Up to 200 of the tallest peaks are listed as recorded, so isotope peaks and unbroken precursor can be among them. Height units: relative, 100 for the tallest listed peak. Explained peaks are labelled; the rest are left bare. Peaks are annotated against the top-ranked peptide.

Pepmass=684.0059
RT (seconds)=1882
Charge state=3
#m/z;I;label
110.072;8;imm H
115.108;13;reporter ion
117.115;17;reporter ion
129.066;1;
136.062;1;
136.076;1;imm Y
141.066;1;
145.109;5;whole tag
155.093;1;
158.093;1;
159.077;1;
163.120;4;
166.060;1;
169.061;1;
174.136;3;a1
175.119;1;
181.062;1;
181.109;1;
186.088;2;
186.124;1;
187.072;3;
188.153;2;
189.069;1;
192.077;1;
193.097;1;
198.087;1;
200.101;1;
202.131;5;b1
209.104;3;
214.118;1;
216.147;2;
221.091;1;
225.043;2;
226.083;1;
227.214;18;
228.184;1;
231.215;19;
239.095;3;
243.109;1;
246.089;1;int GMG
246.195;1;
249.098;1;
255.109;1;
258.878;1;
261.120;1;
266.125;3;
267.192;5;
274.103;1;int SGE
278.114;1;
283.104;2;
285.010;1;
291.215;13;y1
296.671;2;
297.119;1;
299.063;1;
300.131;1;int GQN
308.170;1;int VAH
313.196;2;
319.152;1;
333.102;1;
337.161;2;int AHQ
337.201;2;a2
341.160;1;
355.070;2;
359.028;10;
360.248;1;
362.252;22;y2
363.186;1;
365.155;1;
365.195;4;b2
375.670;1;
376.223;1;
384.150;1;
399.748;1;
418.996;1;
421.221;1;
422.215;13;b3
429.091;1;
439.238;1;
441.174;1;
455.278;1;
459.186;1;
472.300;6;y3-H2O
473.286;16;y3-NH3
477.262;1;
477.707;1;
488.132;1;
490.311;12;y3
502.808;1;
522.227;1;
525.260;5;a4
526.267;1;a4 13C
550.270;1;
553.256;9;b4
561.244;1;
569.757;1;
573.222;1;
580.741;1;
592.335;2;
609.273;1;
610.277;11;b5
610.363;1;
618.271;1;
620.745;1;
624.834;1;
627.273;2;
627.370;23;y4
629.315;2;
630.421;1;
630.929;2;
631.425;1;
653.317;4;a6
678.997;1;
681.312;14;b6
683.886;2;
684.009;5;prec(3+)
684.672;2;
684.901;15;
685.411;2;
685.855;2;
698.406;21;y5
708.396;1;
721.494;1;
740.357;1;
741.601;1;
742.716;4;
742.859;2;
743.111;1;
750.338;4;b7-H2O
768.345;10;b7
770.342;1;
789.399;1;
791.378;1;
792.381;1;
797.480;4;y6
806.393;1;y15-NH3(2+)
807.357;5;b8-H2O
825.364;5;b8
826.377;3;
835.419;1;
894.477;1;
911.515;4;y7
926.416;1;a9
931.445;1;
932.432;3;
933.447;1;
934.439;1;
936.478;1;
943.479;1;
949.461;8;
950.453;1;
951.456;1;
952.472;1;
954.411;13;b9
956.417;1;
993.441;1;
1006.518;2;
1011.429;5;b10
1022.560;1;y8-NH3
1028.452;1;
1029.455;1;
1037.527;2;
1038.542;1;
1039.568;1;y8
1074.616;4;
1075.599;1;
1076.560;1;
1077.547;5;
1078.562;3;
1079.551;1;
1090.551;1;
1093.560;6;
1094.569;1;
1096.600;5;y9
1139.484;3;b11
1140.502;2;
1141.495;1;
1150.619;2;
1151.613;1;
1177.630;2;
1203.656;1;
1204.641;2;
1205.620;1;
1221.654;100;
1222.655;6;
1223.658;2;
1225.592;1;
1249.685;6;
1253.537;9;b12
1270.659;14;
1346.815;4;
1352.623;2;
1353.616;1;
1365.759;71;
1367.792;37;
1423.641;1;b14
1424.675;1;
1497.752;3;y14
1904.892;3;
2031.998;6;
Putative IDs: {"[+144.1021]-GYGMGASGEGQNVAHQAK[+144.1021]": "99%"}
PTMs: an iTRAQ 4-plex tag on the N-terminus and an iTRAQ 4-plex tag on K18
Formula: C80[13C]6H136N26[15N]2O28S
Calculated monoisotopic mass: 2048.9942 Da
Precursor error: +0.8 ppm
Cleavages seen: 17 of 17
Neutral mass: 2048.996 Da

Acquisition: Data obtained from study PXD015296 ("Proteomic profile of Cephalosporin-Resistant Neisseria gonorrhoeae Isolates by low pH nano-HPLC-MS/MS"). Derived from Neisseria gonorrhoeae. Sample details: material: cells; medium: GC agar; time: 20 h growth; extract: whole-cell lysate, tryptic peptides; itraq channels: reference strain ATCC 49226 (114) and three cephalosporin-resistant clinical isolates (115, 116, 117). The peptides come from proteins digested with trypsin. Spectra were acquired on Q Exactive.